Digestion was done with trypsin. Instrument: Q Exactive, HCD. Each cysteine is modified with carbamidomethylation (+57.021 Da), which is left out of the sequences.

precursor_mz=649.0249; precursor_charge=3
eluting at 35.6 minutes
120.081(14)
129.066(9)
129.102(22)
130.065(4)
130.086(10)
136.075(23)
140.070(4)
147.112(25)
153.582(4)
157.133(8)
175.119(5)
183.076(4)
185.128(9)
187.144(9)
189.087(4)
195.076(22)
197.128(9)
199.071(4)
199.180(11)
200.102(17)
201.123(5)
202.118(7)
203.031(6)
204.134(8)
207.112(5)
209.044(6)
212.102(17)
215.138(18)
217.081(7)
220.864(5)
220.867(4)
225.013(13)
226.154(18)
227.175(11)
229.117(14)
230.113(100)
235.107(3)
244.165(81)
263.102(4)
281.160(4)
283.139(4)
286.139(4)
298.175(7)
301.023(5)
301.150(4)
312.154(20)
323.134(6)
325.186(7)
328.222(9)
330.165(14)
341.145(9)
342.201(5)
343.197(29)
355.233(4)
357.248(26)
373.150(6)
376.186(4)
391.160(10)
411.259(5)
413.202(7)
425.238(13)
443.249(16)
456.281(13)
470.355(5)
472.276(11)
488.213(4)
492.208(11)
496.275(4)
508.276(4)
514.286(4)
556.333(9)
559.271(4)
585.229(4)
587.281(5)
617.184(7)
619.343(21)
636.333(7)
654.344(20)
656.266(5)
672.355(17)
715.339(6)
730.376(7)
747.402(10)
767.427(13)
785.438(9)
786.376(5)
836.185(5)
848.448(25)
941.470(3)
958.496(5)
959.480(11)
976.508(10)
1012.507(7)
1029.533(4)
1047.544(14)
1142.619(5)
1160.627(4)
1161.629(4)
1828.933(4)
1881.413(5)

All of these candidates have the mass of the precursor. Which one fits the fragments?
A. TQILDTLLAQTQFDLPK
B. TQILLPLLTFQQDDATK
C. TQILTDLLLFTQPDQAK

A, that is, TQILDTLLAQTQFDLPK.

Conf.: secure
Fragment ions:
* 120.081 = immonium F
* 129.102 = y1-H2O
* 130.086 = y1-NH3
* 147.112 = y1
* 157.133 = internal-LA-CO
* 185.128 = internal-LA
* 187.144 = internal-TL-CO
* 189.087 = internal-DT-CO
* 197.128 = internal-TL-H2O
* 199.071 = internal-DT-H2O
* 199.180 = internal-IL-CO
* 200.102 = internal-AQ
* 201.123 = internal-LD-CO
* 202.118 = a2
* 212.102 = b2-H2O
* 215.138 = internal-TL
* 217.081 = internal-DT
* 226.154 = y2-H2O
* 227.175 = internal-IL
* 229.117 = internal-LD
* 230.113 = b2
* 235.107 = internal-FD-CO
* 244.165 = y2
* 263.102 = internal-FD
* 283.139 = internal-AQT-H2O
* 301.150 = internal-AQT
* 312.154 = internal-LDT-H2O
* 325.186 = b3-H2O
* 328.222 = internal-TLL
* 330.165 = internal-LDT
* 342.201 = internal-ILD
* 343.197 = b3
* 355.233 = internal-QIL
* 357.248 = y3
* 376.186 = internal-FDL
* 391.160 = internal-QFD
* 443.249 = internal-ILDT
* 456.281 = b4
* 472.276 = y4
* 492.208 = internal-TQFD
* 619.343 = y5
* 654.344 = b6-H2O
* 672.355 = b6
* 730.376 = y6-NH3
* 747.402 = y6
* 767.427 = b7-H2O
* 785.438 = b7
* 848.448 = y7
* 958.496 = y8-H2O
* 959.480 = y8-NH3
* 976.508 = y8
* 1029.533 = y9-H2O
* 1047.544 = y9
* 1142.619 = y10-H2O
* 1160.627 = y10
* 1161.629 = y10 iso1